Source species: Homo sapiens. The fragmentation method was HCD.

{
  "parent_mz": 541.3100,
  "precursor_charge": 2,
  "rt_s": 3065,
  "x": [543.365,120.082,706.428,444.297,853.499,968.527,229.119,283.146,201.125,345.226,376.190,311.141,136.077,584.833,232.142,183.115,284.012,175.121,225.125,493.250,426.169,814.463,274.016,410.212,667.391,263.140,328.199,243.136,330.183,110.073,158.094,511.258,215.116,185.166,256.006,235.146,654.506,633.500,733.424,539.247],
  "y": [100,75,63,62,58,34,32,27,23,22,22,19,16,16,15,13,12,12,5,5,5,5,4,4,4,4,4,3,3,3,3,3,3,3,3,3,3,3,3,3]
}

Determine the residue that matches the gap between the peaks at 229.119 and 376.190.
Observed 147.071, residue mass 147.068, matched to phenylalanine (F).

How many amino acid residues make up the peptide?
9 residues.

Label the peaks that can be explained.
{"y5": 543.365, "Imm-F": 120.082, "y6": 706.428, "y4": 444.297, "y7": 853.499, "y8": 968.527, "b2": 229.119, "int(FY-CO)": 283.146, "a2": 201.125, "y3": 345.226, "b3": 376.190, "int(FY)": 311.141, "Imm-Y": 136.077, "y2": 232.142, "y1": 175.121, "int(DFY)": 426.169, "int(FYV)": 410.212, "int(YV)": 263.140, "y3-NH3": 328.199, "y1-NH3": 158.094, "y2-NH3": 215.116, "int(YV-CO)": 235.146}

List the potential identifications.
  LDFYVVLGR, very strong, 99%

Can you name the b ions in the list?
b2 and b3.

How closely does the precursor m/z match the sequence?
Since the calculated m/z is 541.3057, the error works out to +8.0 ppm.

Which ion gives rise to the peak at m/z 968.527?
m/z 968.527 is labelled y8, which refers to the last 8 residues (DFYVVLGR), charge 1+.

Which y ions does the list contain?
y1, y2, y3, y4, y5, y6, y7 and y8.